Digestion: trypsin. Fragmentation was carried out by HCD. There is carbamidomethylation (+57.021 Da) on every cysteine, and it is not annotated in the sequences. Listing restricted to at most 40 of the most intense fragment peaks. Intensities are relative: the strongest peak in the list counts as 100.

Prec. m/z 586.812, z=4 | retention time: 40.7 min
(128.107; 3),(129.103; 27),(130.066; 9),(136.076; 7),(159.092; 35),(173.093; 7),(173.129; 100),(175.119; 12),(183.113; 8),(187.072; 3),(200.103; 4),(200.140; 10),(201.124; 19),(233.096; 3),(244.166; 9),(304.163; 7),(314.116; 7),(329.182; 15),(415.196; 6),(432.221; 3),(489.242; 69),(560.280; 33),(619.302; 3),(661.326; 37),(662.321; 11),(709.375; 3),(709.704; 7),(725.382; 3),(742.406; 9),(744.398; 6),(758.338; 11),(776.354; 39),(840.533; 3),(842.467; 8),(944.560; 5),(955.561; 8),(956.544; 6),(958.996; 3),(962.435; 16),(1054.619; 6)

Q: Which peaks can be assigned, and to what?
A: {"159.092": "W immonium", "173.093": "internal TA", "173.129": "a2", "175.119": "y1", "183.113": "b2-H2O", "200.103": "internal AQ", "200.140": "internal KA", "201.124": "b2", "304.163": "y2", "329.182": "b3", "415.196": "y3-NH3", "432.221": "y3", "489.242": "y4", "560.280": "y5", "661.326": "y6", "758.338": "y7-H2O", "776.354": "y7", "958.996": "y17²⁺", "962.435": "y8"}

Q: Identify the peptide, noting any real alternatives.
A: {"SIQVDGKTIKAQIWDTAGQER": "99%"}

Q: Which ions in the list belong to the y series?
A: y1, y2, y3, y4, y5, y6, y7, y8 and y17.

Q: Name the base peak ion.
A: m/z 173.129: a2, the first 2 residues (SI), charge 1+, minus CO.